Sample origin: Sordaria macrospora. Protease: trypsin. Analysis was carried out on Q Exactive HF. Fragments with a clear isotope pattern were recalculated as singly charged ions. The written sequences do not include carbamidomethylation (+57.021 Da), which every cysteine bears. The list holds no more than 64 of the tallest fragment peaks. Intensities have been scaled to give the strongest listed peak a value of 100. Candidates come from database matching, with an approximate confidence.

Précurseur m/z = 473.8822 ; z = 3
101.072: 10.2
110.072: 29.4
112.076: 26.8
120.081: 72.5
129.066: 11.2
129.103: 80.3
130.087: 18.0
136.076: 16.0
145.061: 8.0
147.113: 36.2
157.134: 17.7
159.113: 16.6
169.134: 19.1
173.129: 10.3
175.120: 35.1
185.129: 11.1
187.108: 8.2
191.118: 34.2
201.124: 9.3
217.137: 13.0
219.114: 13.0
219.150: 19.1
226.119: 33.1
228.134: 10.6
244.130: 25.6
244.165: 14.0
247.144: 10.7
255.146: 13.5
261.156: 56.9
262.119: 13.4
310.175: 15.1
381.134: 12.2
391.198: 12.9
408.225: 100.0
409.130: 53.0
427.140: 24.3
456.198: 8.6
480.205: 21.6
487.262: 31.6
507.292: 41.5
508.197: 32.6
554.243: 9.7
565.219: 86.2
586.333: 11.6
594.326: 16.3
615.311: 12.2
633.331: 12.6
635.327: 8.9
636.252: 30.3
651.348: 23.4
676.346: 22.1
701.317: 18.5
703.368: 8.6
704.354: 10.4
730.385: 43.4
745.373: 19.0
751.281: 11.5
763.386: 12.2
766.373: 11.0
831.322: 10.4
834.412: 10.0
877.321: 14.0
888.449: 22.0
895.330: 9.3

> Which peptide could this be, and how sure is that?
ECHVGADGSVFNK
Conf.: 0.99
Lower-ranked matches: n/a

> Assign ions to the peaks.
408.225 is y3; 565.219 is b5-H2O; 129.103 is y1-H2O; 120.081 is imm(F); 261.156 is y2; 409.130 is b3-H2O; 507.292 is y4; 147.113 is y1; 508.197 is b4-H2O; 636.252 is b6-H2O; 110.072 is imm(H); 244.130 is y2-NH3; 427.140 is b3; 651.348 is y6; 219.150 is int VF-CO; 130.087 is y1-NH3; 159.113 is int SV-CO; 594.326 is y5; 262.119 is int FN; 391.198 is y3-NH3; 633.331 is y6-H2O; 751.281 is b7-H2O; 129.066 is int GA; 766.373 is y7; 247.144 is int VF; 228.134 is int VGA; 101.072 is int GA-CO; 895.330 is b9-H2O; 187.108 is int SV; 145.061 is int GS

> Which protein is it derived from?
Phosphotransferase (SMACR_05818, A0A8S8ZJH6), residues 441 to 453.

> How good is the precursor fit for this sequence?
Calculation gives m/z 473.8822, hence an error of -0.1 ppm.

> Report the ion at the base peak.
The signal at m/z 408.225 corresponds to y3, namely the last 3 residues (FNK), charge 1+.